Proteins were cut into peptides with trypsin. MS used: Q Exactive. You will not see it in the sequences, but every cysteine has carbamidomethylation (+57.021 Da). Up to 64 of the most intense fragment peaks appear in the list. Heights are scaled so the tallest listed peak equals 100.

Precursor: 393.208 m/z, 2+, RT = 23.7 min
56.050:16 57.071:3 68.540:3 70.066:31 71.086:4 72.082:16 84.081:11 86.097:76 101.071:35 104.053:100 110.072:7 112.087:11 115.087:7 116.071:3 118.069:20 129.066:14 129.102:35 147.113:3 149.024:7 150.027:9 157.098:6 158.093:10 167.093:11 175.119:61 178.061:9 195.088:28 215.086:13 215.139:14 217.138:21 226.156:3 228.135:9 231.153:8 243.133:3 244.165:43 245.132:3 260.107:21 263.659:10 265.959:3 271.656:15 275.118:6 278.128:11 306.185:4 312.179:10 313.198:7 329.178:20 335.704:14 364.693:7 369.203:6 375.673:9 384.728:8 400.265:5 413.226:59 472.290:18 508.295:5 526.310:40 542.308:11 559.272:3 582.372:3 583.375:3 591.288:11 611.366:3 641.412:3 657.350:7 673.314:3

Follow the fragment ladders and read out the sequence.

The precursor is at m/z 393.208, its charge is 2+, and its neutral mass is 784.401 Da.

y ions read from the C-terminal end; the starting point is water plus a proton (19.018):
y1 175.119: +156.101 = R
y2 312.179: +137.060 = H
y3 413.226: +101.047 = T
y4 526.310: +113.084 = L/I
y5 657.350: +131.040 = M
Between the last y ion and the whole peptide (MH+): 128.06 = a gap (could be Q, or A + G, in either order)

b series read N-terminus first; origin at a proton (1.007):
b? 129.066: +128.059 = a gap (could be Q, or A + G, in either order)
b? 260.107: +131.041 = M

From these steps alone: (128.059 Da)MLTHR. Each L may be isoleucine.

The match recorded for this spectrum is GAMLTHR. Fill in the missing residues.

GA accounts for the 128.059 gap (calc. 128.059).
The peptide's calculated mass is 784.401 Da.

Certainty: firm
Labelled peaks:
mz,ion
175.119,y(1) +R
312.179,y(2) +H
413.226,y(3) +T
526.310,y(4) +L
263.659,y(4)(2+)
657.350,y(5) +M
329.178,y(5)(2+)
129.066,b(2) +GA
260.107,b(3) +M
158.093,y(1)-NH3
508.295,y(4)-H2O
101.071,a(2)
215.139,internal LT
217.138,internal ML-CO
245.132,internal ML
86.097,imm L/I
104.053,imm M
110.072,imm H
112.087,imm R-NH3